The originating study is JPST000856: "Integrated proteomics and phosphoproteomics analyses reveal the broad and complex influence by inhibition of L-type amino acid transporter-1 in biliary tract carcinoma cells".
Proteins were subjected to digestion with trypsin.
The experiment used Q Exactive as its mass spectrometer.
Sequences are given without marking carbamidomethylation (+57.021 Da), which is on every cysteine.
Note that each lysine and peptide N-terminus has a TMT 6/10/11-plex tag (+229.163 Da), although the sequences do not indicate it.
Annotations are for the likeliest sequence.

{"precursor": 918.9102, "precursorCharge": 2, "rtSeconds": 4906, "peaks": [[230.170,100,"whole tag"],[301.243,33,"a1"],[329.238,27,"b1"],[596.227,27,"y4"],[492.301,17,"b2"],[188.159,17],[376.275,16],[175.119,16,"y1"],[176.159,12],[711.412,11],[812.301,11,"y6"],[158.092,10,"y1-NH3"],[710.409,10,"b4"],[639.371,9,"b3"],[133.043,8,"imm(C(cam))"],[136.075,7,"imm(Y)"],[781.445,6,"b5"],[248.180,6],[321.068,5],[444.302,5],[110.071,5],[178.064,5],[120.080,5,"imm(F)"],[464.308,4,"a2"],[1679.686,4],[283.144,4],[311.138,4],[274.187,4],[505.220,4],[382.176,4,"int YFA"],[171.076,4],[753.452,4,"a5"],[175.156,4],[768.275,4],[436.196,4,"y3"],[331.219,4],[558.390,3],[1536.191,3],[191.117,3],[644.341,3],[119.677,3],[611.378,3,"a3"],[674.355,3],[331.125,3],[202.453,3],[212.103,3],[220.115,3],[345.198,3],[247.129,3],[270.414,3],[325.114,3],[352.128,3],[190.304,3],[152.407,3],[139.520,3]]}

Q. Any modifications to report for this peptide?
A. No modification to report.

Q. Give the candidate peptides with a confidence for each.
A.
  VYFAAEDTDCCTR - high, 99%

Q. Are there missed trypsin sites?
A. No missed sites.

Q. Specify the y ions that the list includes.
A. y1, y3, y4 and y6.

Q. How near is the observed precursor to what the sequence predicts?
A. Theoretical m/z = 918.9083, thus error = +2.0 ppm.